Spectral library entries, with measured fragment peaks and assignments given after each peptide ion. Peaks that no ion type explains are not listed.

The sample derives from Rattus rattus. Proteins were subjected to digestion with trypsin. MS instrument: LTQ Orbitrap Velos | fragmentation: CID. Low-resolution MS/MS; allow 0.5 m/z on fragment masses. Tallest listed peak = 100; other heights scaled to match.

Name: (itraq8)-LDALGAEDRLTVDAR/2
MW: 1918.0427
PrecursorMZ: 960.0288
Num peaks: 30
344.29 14 y3-17
361.22 8 y3
418.38 19 b1
533.36 58 b2
534.30 7 b2 isotope
604.48 11 b3
605.43 5 b3 isotope
674.48 24 y6
700.57 9 b4-17
717.69 12 b4
774.61 8 b5
813.62 11 y7-17
817.75 6 a6
830.63 37 y7
831.50 10 y7 isotope
845.71 10 b6
974.65 13 b7
1089.77 56 b8
1090.67 33 b8 isotope
1184.65 5 y11-18
1185.79 7 y11-17
1245.78 6 b9
1369.81 12 y13-17
1386.83 13 y13
1441.98 5 b11-18
1656.12 10 b13-18
1657.02 13 b13-17
1674.09 100 b13
1675.02 90 b13 isotope
1745.15 5 b14
Match confidence: near certain